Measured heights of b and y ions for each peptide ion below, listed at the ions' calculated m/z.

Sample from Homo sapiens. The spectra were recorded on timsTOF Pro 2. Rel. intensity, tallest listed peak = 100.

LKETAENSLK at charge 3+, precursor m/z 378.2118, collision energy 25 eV
(347.229 66) y3
(461.272 100) y4
(472.277 100) b4
(590.314 64) y5
(762.399 32) y7
(891.442 52) y8

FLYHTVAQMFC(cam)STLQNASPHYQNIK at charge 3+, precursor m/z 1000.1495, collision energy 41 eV
(502.298 82) y4
(561.282 92) b4
(586.296 80) y10²⁺
(662.330 53) b5
(761.398 100) b6
(802.421 43) y6
(899.473 78) y7
(960.494 69) b8
(971.453 94) b16²⁺
(986.505 94) y8
(1057.542 81) y9
(1091.534 73) b9
(1119.525 82) y19²⁺
(1171.585 69) y10

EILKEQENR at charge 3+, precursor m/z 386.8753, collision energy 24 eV
(289.162 96) y2
(402.204 94) y6²⁺
(418.204 17) y3
(458.746 100) y7²⁺
(546.263 58) y4
(675.306 69) y5
(803.401 66) y6
(870.457 68) b7
(916.485 47) y7

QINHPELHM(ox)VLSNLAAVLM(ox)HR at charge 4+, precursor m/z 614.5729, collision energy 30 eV
(459.213 79) y3
(485.249 78) b8²⁺
(572.297 67) y4
(664.843 90) b11²⁺
(670.379 100) y12²⁺
(671.366 60) y5
(742.403 36) y6
(765.380 71) b13²⁺
(821.922 85) b14²⁺

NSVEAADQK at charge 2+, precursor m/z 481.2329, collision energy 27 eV
(461.235 65) y4
(532.273 100) y5
(661.315 66) y6
(687.294 84) b7
(760.384 66) y7
(847.416 59) y8

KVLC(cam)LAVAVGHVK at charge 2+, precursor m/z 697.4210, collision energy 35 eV
(341.255 94) b3
(383.240 82) y3
(440.262 100) y4
(539.330 53) y5
(610.367 82) y6
(685.407 27) b6
(709.436 70) y7
(780.473 57) y8
(855.512 65) b8
(893.557 8) y9
(954.581 88) b9
(1011.602 32) b10
(1053.587 30) y10
(1166.671 25) y11

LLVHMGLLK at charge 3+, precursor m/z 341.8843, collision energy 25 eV
(260.197 62) y2
(349.705 100) y6²⁺
(430.302 47) y4
(455.781 75) y8²⁺
(561.343 47) y5
(698.402 44) y6
(797.470 30) y7

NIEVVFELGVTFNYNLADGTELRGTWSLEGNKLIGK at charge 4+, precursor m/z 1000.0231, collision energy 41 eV
(357.177 100) b3
(456.245 54) b4
(555.314 44) b5
(702.382 23) b6
(729.462 40) y7
(779.939 53) y14²⁺
(831.425 45) b7
(858.504 59) y8
(901.002 6) y16²⁺
(944.509 27) b8
(980.037 5) y18²⁺
(1001.530 41) b9
(1058.620 19) y10
(1186.632 12) y22²⁺
(1268.164 32) y23²⁺
(1398.719 28) y25²⁺
(1449.243 41) y26²⁺

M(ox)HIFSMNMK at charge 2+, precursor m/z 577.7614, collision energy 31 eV
(278.153 62) y2
(285.102 61) b2
(398.186 100) b3
(523.237 68) y4
(610.269 22) y5
(757.337 50) y6
(763.327 83) b6
(870.421 46) y7
(877.370 18) b7
(1007.480 41) y8
(1008.410 40) b8

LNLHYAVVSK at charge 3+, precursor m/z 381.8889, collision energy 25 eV
(234.145 83) y2
(333.213 51) y3
(402.224 100) y7²⁺
(503.319 65) y5
(515.788 73) y9²⁺
(641.341 37) b5
(666.382 59) y6
(712.378 7) b6
(803.441 60) y7

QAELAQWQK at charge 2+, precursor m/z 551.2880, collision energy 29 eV
(329.146 52) b3
(442.230 6) b4
(461.251 28) y3
(513.267 63) b5
(589.309 50) y4
(660.346 100) y5
(773.430 85) y6
(827.405 51) b7
(902.473 81) y7
(973.510 94) y8